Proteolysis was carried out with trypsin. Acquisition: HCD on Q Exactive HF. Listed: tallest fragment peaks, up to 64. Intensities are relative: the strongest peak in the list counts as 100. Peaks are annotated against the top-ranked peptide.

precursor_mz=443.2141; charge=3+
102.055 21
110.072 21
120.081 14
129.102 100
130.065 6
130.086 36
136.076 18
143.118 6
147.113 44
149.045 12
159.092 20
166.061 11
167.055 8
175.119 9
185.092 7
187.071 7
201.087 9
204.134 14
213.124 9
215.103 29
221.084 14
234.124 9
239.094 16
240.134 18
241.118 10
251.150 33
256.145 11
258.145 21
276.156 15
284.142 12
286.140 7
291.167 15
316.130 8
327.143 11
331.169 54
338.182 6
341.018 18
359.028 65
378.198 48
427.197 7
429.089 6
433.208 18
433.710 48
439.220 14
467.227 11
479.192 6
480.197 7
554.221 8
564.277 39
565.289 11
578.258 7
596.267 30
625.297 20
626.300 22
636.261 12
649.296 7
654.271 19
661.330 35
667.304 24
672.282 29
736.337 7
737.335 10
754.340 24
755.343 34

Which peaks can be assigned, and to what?
y1 +K = 147.113, y2 +G = 204.134, y3 +S = 291.167, y4 +S = 378.198, y5 +W = 564.277, y6 +P = 661.330, y6(2+) = 331.169, b2 +IH = 251.150, b3 +S = 338.182, b4 +E = 467.227, b5 +E = 596.267, b6 +A = 667.304, y1-18 = 129.102, y1-17 = 130.086, b5-18 = 578.258, b6-18 = 649.296, imm. E = 102.055, imm. H = 110.072, imm. W = 159.092

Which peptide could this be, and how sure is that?
IHSEEAPWSSGK
P(correct): 0.99

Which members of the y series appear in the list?
y1, y2, y3, y4, y5 and y6.

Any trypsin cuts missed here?
No missed sites.